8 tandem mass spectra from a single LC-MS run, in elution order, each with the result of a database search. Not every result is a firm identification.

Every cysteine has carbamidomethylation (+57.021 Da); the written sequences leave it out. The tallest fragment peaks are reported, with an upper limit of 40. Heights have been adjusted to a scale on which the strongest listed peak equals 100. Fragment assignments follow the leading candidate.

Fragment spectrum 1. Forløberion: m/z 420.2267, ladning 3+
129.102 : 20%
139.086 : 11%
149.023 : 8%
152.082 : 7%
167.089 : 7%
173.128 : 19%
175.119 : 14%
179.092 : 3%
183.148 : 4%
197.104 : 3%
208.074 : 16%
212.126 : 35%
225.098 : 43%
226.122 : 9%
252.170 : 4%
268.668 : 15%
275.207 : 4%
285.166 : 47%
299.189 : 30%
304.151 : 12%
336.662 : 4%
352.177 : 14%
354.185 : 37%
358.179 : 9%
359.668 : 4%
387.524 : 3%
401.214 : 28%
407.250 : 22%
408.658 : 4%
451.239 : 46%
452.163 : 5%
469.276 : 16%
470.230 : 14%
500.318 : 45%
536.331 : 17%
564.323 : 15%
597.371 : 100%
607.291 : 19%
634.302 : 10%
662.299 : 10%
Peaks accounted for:
m/z 275.207: y2 +KK
m/z 500.318: y4 +PQ
m/z 597.371: y5 +P
m/z 299.189: y5 2+
m/z 285.166: b2 +RQ
m/z 452.163: b3 +S[Phospho]
m/z 662.299: b5 +PL
m/z 129.102: y1-H2O
m/z 354.185: b3-H3PO4
m/z 451.239: b4-H3PO4
m/z 226.122: b4-H3PO4 2+
m/z 564.323: b5-H3PO4
m/z 634.302: a5
Proposed sequence: RQS[Phospho]PLPPQKK
Estimated confidence: 0.99
Share of listed intensity explained: 52%; Source protein: Protein SET (SET, Q01105); Protein's organism: Homo sapiens

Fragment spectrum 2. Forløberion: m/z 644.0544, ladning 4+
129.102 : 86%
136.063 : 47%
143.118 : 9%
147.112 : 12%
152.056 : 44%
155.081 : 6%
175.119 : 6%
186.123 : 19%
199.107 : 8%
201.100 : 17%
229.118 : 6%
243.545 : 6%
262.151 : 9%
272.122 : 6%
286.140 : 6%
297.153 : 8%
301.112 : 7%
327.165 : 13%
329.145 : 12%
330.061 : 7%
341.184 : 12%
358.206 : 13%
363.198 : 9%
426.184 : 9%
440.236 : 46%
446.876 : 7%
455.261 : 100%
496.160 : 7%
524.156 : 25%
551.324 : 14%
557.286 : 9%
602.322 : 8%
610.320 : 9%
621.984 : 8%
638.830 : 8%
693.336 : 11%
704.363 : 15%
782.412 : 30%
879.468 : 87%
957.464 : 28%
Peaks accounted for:
m/z 147.112: y1 +K
m/z 358.206: y3 +PN
m/z 455.261: y4 +P
m/z 341.184: y6 2+ +PE
m/z 186.123: b2 +GK
m/z 557.286: b5 +EEL
m/z 957.464: b9
m/z 129.102: y1-H2O
m/z 297.153: b3-H2O
m/z 610.320: b6-H2O
m/z 272.122: int(AEA)
Proposed sequence: GKEELAEAEIIKDS[Phospho]PDSPEPPNK
Estimated confidence: 0.50
Runners-up: GKEELAEAEIIKDSPDS[Phospho]PEPPNK - 0.40
Source protein: Integrator complex subunit 13 (INTS13, Q9NVM9); Protein's organism: Homo sapiens

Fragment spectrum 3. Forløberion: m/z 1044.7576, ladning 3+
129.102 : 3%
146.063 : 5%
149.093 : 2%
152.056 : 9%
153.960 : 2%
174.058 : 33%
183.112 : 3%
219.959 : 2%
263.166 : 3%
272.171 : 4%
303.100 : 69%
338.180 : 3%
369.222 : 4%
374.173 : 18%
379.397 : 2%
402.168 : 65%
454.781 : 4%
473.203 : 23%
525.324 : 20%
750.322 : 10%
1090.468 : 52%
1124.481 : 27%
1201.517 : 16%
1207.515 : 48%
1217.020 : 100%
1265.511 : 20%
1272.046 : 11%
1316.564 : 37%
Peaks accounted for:
m/z 272.171: y2 +PR
m/z 525.324: y4 +PR
m/z 263.166: y4 2+
m/z 1090.468: y18 2+
m/z 174.058: b1 +[Acetyl]-M
m/z 303.100: b2 +E
m/z 402.168: b3 +V
m/z 473.203: b4 +A
m/z 1217.020: y21-H3PO4 2+
m/z 146.063: a1
m/z 374.173: a3
Proposed sequence: [Acetyl]-MEVAEPSS[Phospho]PTEEEEEEEEHSAEPRPR
Estimated confidence: 0.75
Runners-up: [Acetyl]-MEVAEPS[Phospho]SPTEEEEEEEEHSAEPRPR - 0.15
Source protein: BRISC and BRCA1-A complex member 1 (BABAM1, Q9NWV8); Protein's organism: Homo sapiens

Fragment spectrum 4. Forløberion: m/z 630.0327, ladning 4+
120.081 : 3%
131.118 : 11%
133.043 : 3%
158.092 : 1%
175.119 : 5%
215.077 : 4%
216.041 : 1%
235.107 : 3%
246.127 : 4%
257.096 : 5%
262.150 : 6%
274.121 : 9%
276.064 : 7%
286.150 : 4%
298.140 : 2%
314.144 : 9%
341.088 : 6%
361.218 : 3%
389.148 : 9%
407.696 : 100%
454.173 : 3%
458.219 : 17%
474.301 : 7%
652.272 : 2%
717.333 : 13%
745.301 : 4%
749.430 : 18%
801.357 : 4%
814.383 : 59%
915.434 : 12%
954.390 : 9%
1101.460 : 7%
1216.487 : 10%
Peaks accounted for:
m/z 175.119: y1 +R
m/z 262.150: y2 +S
m/z 361.218: y3 +V
m/z 474.301: y4 +L
m/z 717.333: y5 +Y[Phospho]
m/z 814.383: y6 +P
m/z 407.696: y6 2+
m/z 915.434: y7 +T
m/z 458.219: y7 2+
m/z 274.121: b2 +LC
m/z 389.148: b3 +D
m/z 745.301: b14 2+
m/z 158.092: y1-NH3
m/z 246.127: a2
m/z 276.064: int(CD)
m/z 341.088: int(PY[Phospho])
m/z 454.173: int(PY[Phospho]L)
m/z 120.081: imm(F)
m/z 133.043: imm(C(cam))
m/z 216.041: imm(Y(ph))
Proposed sequence: LCDFGSASHVADNDITPY[Phospho]LVSR
Estimated confidence: 0.90
Share of listed intensity explained: 76%; Source protein: Serine/threonine-protein kinase PRP4 homolog (PRP4K, Q13523); Protein's organism: Homo sapiens

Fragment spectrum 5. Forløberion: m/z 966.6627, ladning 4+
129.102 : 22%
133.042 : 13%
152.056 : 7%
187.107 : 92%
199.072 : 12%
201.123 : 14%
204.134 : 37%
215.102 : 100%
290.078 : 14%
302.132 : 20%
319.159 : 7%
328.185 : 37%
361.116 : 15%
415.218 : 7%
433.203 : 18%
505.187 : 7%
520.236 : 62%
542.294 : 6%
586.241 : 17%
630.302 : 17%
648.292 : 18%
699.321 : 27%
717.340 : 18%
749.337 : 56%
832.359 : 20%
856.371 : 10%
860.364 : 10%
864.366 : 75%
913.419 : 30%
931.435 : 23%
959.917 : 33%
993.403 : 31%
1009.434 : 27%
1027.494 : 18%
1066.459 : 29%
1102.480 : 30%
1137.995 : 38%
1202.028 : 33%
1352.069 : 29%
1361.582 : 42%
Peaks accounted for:
m/z 204.134: y2 +GK
m/z 319.159: y3 +D
m/z 433.203: y4 +N
m/z 520.236: y5 +S
m/z 648.292: y6 +Q
m/z 749.337: y7 +T
m/z 864.366: y8 +D
m/z 993.403: y9 +E
m/z 215.102: b2 +DV
m/z 328.185: b3 +I
m/z 415.218: b4 +S
m/z 630.302: b6 +NT
m/z 717.340: b7 +S
m/z 832.359: b8 +D
m/z 931.435: b9 +V
m/z 129.102: y1-H2O
m/z 302.132: y3-NH3
m/z 860.364: y16-H3PO4 2+
m/z 959.917: y18-H3PO4 2+
m/z 1009.434: y19-H3PO4 2+
m/z 1102.480: y21-H3PO4 2+
m/z 1137.995: y22-H3PO4 2+
m/z 1361.582: y26-H3PO4 2+
m/z 699.321: b7-H2O
m/z 913.419: b9-H2O
m/z 1027.494: b10-NH3
m/z 187.107: a2
m/z 201.123: int(IS)
m/z 290.078: int(CE)
m/z 361.116: int(CEA)
m/z 133.042: imm(C(cam))
Proposed sequence: DVISNTSDVIGTCEAADVAQKVDEDS[Phospho]AEDTQSNDGK
Estimated confidence: 0.99
Share of listed intensity explained: 87%; Source protein: STE20-like serine/threonine-protein kinase (SLK, Q9H2G2); Protein's organism: Homo sapiens

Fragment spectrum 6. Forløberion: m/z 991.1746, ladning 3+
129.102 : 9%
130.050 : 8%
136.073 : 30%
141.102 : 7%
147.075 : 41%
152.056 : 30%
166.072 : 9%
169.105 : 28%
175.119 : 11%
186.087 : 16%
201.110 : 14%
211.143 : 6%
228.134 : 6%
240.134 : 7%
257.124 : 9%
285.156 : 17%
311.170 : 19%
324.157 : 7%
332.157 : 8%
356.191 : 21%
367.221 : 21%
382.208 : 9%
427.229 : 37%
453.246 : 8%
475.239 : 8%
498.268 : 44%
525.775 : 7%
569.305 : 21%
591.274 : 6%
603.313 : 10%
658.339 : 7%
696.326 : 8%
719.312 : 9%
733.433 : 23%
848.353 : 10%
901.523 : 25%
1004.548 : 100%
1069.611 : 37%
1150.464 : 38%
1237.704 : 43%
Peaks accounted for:
m/z 175.119: y1 +R
m/z 733.433: y7
m/z 367.221: y7 2+
m/z 901.523: y9 +PA
m/z 1069.611: y11 +PA
m/z 1237.704: y13 +PA
m/z 285.156: b4
m/z 356.191: b5 +A
m/z 427.229: b6 +A
m/z 498.268: b7 +A
m/z 569.305: b8 +A
m/z 1004.548: y21-H3PO4 2+
m/z 211.143: int(PL)
m/z 240.134: int(AAP)
m/z 311.170: int(AAAP)
m/z 324.157: int(EPP)
Proposed sequence: AAAAAAAAPAEPPEPLS[Phospho]PAPAPAPAPPGPLPR
Estimated confidence: 0.90
Share of listed intensity explained: 57%; Source protein: SH3 and multiple ankyrin repeat domains protein 3 (SHANK3, Q9BYB0); Protein's organism: Homo sapiens

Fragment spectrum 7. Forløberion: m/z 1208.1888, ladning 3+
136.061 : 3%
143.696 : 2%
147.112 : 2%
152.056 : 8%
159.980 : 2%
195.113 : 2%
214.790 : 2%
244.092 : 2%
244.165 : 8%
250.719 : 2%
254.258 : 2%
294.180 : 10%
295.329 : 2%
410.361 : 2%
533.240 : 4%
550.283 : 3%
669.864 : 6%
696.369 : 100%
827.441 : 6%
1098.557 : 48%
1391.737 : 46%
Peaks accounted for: nothing assigned
Proposed sequence: no peptide assigned

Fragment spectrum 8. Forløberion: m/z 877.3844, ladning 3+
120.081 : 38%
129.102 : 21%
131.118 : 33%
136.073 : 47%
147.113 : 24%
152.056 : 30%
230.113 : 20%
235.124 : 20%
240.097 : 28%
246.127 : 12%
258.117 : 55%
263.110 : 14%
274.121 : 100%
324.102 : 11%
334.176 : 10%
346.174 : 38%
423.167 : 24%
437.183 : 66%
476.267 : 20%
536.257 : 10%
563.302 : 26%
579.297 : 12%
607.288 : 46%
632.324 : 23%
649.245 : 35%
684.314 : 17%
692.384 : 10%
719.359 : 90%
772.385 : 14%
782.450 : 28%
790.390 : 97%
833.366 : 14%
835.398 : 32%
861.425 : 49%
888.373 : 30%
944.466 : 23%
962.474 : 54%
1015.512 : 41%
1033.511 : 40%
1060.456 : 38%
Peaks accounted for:
m/z 147.113: y1 +K
m/z 476.267: y4 +SLE
m/z 563.302: y5 +S
m/z 888.373: y8 +ASS[Phospho]
m/z 1060.456: y10 +TA
m/z 274.121: b2 +LC
m/z 437.183: b3 +Y
m/z 536.257: b4 +V
m/z 607.288: b5 +A
m/z 835.398: b7 +LD
m/z 129.102: y1-H2O
m/z 632.324: y6-H3PO4
m/z 719.359: y7-H3PO4
m/z 790.390: y8-H3PO4
m/z 861.425: y9-H3PO4
m/z 962.474: y10-H3PO4
m/z 1033.511: y11-H3PO4
m/z 246.127: a2
m/z 579.297: a5
m/z 230.113: int(AAS)
m/z 324.102: int(CY)
m/z 334.176: int(YVA)
m/z 423.167: int(CYV)
m/z 120.081: imm(F)
m/z 136.073: imm(Y)
Proposed sequence: LCYVALDFEQEMATAASS[Phospho]SSLEK
Estimated confidence: 0.90
Runners-up: LCYVALDFEQEMATAAS[Phospho]SSSLEK - 0.05
Share of listed intensity explained: 70%

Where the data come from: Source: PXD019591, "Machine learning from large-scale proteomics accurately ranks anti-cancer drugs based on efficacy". Taxonomy: Homo sapiens. Sample details: material: cancer cell line. The proteins underwent trypsin digestion. MS used: Q Exactive Plus.